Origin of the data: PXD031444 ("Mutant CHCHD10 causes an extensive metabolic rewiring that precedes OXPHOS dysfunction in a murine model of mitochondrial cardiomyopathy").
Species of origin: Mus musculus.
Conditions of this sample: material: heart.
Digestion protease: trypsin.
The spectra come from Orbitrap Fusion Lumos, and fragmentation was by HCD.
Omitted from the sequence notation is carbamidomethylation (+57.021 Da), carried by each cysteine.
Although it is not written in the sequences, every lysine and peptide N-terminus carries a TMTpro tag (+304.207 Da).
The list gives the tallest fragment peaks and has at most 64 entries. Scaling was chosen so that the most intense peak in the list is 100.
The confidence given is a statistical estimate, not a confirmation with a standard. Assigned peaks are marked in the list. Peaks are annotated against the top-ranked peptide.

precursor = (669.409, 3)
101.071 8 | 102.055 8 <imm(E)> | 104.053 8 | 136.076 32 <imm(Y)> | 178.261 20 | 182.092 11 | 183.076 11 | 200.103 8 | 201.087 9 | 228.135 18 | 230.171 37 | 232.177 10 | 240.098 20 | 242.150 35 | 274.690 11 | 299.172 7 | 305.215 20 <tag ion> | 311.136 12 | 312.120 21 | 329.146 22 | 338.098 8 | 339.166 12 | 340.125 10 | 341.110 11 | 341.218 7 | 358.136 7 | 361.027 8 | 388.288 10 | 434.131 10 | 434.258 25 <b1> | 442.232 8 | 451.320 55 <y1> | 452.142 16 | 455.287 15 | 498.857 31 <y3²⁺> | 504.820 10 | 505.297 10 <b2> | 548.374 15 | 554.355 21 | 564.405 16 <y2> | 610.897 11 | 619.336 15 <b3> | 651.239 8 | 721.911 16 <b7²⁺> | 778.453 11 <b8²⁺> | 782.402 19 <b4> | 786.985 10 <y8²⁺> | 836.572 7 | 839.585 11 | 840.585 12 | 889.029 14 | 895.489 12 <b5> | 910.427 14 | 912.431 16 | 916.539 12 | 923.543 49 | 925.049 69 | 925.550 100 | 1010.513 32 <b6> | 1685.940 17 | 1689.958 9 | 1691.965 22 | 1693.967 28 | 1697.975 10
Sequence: EANYIDKIK, 99%
Modifications: only the fixed ones | Elemental formula: C73[13C]21H155N15[15N]6O25 | Calculated monoisotopic mass: 2005.2030 Da | Cleavages seen: 8 of 8 | Observed mass: 2005.205 Da